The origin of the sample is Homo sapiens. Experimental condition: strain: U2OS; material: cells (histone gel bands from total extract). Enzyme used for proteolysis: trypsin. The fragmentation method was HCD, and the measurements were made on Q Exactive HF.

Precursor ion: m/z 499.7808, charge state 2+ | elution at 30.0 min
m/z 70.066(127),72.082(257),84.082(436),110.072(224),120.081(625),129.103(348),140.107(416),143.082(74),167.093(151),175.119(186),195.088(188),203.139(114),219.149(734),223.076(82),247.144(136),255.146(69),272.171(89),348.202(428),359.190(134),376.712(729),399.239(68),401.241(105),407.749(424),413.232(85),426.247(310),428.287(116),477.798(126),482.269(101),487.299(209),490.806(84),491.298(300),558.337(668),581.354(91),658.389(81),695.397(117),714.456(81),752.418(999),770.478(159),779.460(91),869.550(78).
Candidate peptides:
1. FVGHAK(+56.03)QR (prob. 85%)
Modifications: propionylation on K6
Chemical formula: C45H71N15O11
Matched intensity: 61%
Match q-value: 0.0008
Protein's organism: Homo sapiens
Measured neutral mass: 997.547 Da
Fragment matches:
m/z 70.066(127) "none",72.082(257) "imm(V)",84.082(436) "none",110.072(224) "imm(H)",120.081(625) "imm(F)",129.103(348) "none",140.107(416) "none",143.082(74) "none",167.093(151) "int GH-CO",175.119(186) "y1",195.088(188) "int GH",203.139(114) "none",219.149(734) "a2",223.076(82) "none",247.144(136) "b2",255.146(69) "none",272.171(89) "none",348.202(428) "y5(2+)",359.190(134) "none",376.712(729) "y6(2+)",399.239(68) "none",401.241(105) "none",407.749(424) "none",413.232(85) "none",426.247(310) "y7(2+)",428.287(116) "none",477.798(126) "none",482.269(101) "none",487.299(209) "y3",490.806(84) "none",491.298(300) "none",558.337(668) "y4",581.354(91) "none",658.389(81) "none",695.397(117) "y5",714.456(81) "none",752.418(999) "y6",770.478(159) "none",779.460(91) "none",869.550(78) "none".